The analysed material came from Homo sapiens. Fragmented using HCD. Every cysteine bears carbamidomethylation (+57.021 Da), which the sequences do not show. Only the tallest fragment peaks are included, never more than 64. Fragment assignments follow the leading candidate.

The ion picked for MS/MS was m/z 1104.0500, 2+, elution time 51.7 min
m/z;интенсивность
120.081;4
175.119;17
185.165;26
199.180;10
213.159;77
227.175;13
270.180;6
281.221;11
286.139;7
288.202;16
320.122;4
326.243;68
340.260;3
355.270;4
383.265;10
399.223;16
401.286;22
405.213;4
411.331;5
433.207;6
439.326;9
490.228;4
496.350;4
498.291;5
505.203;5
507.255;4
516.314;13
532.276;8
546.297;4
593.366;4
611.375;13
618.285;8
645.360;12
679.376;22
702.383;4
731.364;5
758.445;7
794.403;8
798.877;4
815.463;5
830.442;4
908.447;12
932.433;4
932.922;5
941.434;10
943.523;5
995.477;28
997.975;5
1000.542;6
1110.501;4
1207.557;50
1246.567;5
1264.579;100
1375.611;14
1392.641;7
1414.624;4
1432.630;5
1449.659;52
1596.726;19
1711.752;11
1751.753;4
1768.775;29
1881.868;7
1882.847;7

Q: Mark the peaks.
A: 175.119 [y1 +R], 288.202 [y2 +L], 401.286 [y3 +I], 516.314 [y4 +D], 679.376 [y5 +Y], 794.403 [y6 +D], 908.447 [y7 +N], 995.477 [y8 +S], 1110.501 [y9 +D], 1207.557 [y10 +P], 1264.579 [y11 +G], 1392.641 [y12 +Q], 1449.659 [y13 +G], 1596.726 [y14 +F], 1711.752 [y15 +D], 1768.775 [y16 +G], 1881.868 [y17 +L], 941.434 [y17(2+)], 997.975 [y18(2+) +I], 213.159 [b2 +VI], 326.243 [b3 +I], 439.326 [b4 +L], 496.350 [b5 +G], 611.375 [b6 +D], 758.445 [b7 +F], 815.463 [b8 +G], 943.523 [b9 +Q], 1000.542 [b10 +G], 1246.567 [y11-H2O], 1375.611 [y12-NH3], 1432.630 [y13-NH3], 1751.753 [y16-NH3], 932.433 [y17-H2O(2+)], 932.922 [y17-NH3(2+)], 593.366 [b6-H2O], 185.165 [a2], 411.331 [a4], 199.180 [internal-II-CO], 227.175 [internal-II], 286.139 [internal-LGD], 320.122 [internal-GDF], 340.260 [internal-IIL], 399.223 [internal-ILGD], 433.207 [internal-LGDF], 120.081 [F immonium]

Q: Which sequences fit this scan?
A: VIILGDFGQGPDSNDYDILR [0.99]